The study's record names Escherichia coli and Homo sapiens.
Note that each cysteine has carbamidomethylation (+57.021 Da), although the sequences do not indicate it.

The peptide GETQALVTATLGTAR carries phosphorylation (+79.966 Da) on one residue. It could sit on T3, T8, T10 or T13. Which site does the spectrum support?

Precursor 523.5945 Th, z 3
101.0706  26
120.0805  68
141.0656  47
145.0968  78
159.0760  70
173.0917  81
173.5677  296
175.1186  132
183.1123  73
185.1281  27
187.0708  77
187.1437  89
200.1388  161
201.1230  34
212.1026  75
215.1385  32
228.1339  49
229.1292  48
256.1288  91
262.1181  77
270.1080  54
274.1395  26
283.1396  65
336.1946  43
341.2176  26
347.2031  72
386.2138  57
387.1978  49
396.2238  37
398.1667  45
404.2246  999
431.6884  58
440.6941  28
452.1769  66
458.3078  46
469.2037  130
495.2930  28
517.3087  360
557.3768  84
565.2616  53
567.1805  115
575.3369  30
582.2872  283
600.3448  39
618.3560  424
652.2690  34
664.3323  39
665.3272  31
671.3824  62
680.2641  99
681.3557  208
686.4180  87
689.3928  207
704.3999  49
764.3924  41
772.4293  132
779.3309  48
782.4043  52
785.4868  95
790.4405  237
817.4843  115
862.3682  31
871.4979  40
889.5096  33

Site: T3. Peptide: GET(+79.97)QALVTATLGTAR. Ion(s) b5 at 567.1805, b6 at 680.2641 and y8 at 790.4405: match for T3, no match for T8. y6 at 618.3560, y7 at 689.3928 and y8 at 790.4405 will fit T3 but will not fit T10. The observation of y4 at 404.2246, y5 at 517.3087 and y6 at 618.3560 is consistent with T3 and inconsistent with T13.

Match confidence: 0.99
Ion assignments: 101.07 (immonium Q), 145.10 (int. TA-CO), 159.08 (a2), 173.09 (int. TA), 175.12 (y1), 183.11 (int. VT-H2O), 185.13 (int. AL), 187.07 (b2), 187.14 (int. TL-CO), 201.12 (int. VT), 215.14 (int. TL), 229.13 (y2-NH3), 256.13 (int. TAT-H2O), 270.11 (b3-H3PO4), 274.14 (int. TAT), 336.19 (y7-H2O++), 347.20 (y3), 386.21 (y4-H2O), 387.20 (y4-NH3), 398.17 (b4-H3PO4), 404.22 (y4), 469.20 (b5-H3PO4), 517.31 (y5), 567.18 (b5), 582.29 (b6-H3PO4), 600.34 (y6-H2O), 618.36 (y6), 652.27 (a6), 671.38 (y7-H2O), 680.26 (b6), 681.36 (b7-H3PO4), 689.39 (y7), 772.43 (y8-H2O), 779.33 (b7), 782.40 (b8-H3PO4), 790.44 (y8), 862.37 (b8-H2O), 871.50 (y9-H2O), 889.51 (y9)